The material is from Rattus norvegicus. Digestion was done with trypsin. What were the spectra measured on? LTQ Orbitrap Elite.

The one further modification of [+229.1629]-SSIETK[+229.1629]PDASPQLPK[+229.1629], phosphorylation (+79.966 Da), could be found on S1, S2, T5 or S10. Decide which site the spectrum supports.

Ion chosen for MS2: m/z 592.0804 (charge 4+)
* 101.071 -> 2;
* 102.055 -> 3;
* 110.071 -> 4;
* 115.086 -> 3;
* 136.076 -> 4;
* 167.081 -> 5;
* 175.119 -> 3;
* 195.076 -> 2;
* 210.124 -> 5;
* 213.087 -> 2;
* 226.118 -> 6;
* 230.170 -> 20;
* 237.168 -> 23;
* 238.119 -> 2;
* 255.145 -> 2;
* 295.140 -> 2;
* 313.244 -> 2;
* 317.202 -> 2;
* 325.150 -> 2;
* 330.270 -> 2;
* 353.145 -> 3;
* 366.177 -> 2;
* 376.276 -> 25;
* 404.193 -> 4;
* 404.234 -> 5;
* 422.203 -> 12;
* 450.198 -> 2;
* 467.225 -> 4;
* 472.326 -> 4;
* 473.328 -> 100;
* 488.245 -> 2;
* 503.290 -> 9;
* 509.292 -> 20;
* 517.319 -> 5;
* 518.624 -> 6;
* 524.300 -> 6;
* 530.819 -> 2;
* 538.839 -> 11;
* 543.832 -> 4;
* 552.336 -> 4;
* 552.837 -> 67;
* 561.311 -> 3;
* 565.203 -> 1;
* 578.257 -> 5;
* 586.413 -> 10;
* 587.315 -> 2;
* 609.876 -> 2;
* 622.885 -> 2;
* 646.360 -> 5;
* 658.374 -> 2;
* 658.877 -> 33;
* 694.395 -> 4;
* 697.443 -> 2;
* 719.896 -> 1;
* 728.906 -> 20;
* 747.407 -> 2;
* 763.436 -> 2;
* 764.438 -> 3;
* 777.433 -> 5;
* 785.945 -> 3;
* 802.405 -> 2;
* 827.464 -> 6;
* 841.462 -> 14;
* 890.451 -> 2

The site is S10: [+229.1629]-SSIETK[+229.1629]PDAS[+79.9663]PQLPK[+229.1629]. What is seen for b6++ at 552.837, b8++ at 658.877 and b9++ at 694.395 fits S10 and does not fit T5. Looking at b6++ at 552.837, b4+ at 646.360 and b8++ at 658.877, the match is with S10, not with S2. Take b6++ at 552.837, b4+ at 646.360 and b8++ at 658.877: this evidence fits S10 and not S1.

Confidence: 99%
Identified fragments: {"101.071": "imm. Q", "102.055": "imm. E", "213.087": "PD internal", "226.118": "PQ internal", "230.170": "whole tag", "237.168": "y2++", "317.202": "b1+", "376.276": "y1+", "404.234": "b2+", "473.328": "y2+", "517.319": "b3+", "543.832": "b6-H2O++", "552.837": "b6++", "586.413": "y3+", "646.360": "b4+", "658.877": "b8++", "694.395": "b9++", "697.443": "y4-NH3+", "728.906": "b10-H3PO4++", "747.407": "b5+", "777.433": "b11-H3PO4++", "841.462": "b12-H3PO4++", "890.451": "b12++"}